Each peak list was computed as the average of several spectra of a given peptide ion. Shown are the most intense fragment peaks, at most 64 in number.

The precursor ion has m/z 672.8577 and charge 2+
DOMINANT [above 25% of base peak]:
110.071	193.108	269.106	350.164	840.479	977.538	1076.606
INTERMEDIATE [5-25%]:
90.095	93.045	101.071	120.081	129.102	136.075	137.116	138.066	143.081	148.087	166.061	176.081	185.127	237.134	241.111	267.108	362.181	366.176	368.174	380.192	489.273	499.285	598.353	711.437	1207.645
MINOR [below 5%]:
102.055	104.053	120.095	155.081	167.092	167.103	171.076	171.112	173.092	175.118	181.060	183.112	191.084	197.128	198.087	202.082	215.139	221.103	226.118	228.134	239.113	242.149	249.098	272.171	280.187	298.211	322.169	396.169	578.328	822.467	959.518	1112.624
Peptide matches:
1. HMVHELVSNLR(+10) (confidence 0.99)
Modified residues: a heavy SILAC label on R11
Elemental formula: C51[13C]6H95N15[15N]4O16S
Calculated monoisotopic mass: 1343.7008 Da
Matched intensity: 64%
Cleavages seen: 9 of 10
Species: Escherichia coli
Assigned peaks:
  102.055 imm. E
  104.053 imm. M
  110.071 imm. H
  185.127 y1+
  202.082 int(SN)
  228.134 int(NL)
  237.134 int(VH)
  239.113 int(HE-CO)
  241.111 a2+
  249.098 int(HE-H2O)
  267.108 int(HE)
  269.106 b2+
  298.211 y2+
  350.164 b3-H2O+
  362.181 int(HEL-H2O)
  366.176 int(VHE)
  368.174 b3+
  380.192 int(HEL)
  489.273 y8++
  499.285 y4+
  598.353 y5+
  711.437 y6+
  822.467 y7-H2O+
  840.479 y7+
  977.538 y8+
  1076.606 y9+
  1207.645 y10+

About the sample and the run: This one is from Escherichia coli. Peptide fragmentation: HCD.